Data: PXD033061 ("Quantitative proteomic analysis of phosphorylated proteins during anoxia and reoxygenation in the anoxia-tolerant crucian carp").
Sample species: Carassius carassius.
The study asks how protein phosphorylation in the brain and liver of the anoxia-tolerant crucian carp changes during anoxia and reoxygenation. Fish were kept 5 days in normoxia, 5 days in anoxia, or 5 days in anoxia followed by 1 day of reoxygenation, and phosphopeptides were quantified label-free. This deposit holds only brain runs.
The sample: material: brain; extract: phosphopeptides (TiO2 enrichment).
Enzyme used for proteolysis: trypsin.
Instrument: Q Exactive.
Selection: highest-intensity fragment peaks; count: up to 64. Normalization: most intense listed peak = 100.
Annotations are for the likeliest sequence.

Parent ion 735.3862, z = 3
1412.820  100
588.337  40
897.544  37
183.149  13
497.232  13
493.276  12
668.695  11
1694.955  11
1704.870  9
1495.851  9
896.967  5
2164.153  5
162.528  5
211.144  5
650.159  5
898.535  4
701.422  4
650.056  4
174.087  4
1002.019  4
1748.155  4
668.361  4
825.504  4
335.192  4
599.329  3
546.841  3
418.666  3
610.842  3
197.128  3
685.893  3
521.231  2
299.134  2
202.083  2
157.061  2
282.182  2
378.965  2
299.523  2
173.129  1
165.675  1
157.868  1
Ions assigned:
335.192	y3 +TSK
588.337	y6 +PGV
701.422	y7 +I
897.544	y9 +PV
1412.820	y14
896.967	y17(2+) +AQT[Phospho]
668.361	y19(3+) +PI
202.083	b2 +NS
299.134	b3 +P
1495.851	y15-H3PO4
1704.870	y16-NH3
1694.955	y17-H3PO4
174.087	a2
183.149	internal PI-CO
197.128	internal PV
211.144	internal PI
282.182	internal PIA
Best candidate: NSPIAQT[Phospho]PPAHLPVIPGVTSK
ID confidence: fairly high
PTMs: phosphorylation on T7 | Formula: C96H159N26O31P | Precursor mass error: -1.6 ppm | Cleavages seen: 8 of 20 | Measured neutral mass: 2203.137 Da | Order not fixed by the main ion series: N1-S2, A5-T7, P8-L12, P13-V14, P16-V18, T19-K21